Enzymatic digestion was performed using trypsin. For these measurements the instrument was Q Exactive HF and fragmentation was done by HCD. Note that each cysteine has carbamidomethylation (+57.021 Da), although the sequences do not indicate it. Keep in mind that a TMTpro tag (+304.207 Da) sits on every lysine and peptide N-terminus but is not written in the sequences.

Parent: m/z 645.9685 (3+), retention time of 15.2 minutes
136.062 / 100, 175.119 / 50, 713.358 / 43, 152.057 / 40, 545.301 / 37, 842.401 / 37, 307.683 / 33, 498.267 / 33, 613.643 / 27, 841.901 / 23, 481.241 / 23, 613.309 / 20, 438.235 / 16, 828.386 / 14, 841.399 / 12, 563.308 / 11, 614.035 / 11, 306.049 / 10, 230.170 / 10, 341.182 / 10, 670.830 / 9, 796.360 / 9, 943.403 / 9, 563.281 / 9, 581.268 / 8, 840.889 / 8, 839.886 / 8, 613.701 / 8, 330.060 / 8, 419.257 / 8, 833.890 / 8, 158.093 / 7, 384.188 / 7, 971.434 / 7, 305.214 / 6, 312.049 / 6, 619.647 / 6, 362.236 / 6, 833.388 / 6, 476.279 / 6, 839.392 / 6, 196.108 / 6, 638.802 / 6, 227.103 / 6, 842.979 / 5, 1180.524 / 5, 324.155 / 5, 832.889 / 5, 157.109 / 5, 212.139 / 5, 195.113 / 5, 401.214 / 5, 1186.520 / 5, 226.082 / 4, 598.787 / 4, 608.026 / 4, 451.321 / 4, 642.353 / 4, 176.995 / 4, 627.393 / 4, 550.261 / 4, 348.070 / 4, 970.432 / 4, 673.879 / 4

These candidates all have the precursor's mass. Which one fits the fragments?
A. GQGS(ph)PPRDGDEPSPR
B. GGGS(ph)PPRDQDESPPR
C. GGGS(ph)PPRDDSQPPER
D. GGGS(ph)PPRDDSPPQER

The peptide is GGGS(ph)PPRDDSQPPER (C).

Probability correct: 99%
Ion assignments: {"y1": 175.12, "y6": 713.36, "b4-H3PO4": 545.30, "y4": 498.27, "parent-H3PO4+++ M+1": 613.64, "y4-NH3": 481.24, "parent-H3PO4+++": 613.31, "y7": 828.39, "b11-H3PO4++": 670.83, "y8": 943.40, "b9-H3PO4++": 563.28, "internal PPRDD": 581.27, "b2": 419.26, "y1-NH3": 158.09, "y3-NH3": 384.19, "whole tag": 305.21, "b1": 362.24, "b3": 476.28, "y11-NH3++": 638.80, "internal PPE": 324.16, "y1-H2O": 157.11, "y3": 401.21, "y10++": 598.79, "b5-H3PO4": 642.35, "y9++": 550.26}